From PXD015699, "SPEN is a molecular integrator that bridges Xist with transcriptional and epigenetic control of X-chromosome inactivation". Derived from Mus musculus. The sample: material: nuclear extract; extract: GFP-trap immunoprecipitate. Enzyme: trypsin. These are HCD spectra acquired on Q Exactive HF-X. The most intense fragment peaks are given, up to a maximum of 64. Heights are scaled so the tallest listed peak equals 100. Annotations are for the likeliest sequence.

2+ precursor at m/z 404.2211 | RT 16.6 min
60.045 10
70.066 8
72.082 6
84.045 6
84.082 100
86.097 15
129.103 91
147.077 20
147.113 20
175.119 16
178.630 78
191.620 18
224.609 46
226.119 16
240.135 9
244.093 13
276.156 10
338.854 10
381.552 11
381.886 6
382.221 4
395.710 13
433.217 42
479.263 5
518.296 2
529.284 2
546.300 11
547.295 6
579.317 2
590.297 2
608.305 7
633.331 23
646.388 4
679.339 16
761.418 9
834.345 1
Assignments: y1 +K (147.11); y4 +AFN (479.26); y4++ (240.14); y5 +E (608.31); y6 +A (679.34); y1-H2O (129.10); y5-H2O (590.30); p-NH3++ (395.71); immonium E-H2O (84.05); immonium K-NH3 (84.08)
Candidate sequences:
* KAEAFNK 0.90
Modifications: none; Calculated monoisotopic mass: 806.4287 Da; Backbone bonds with an ion: 4 of 6; Precursor neutral mass: 806.428 Da; Order taken from the database: A4-N6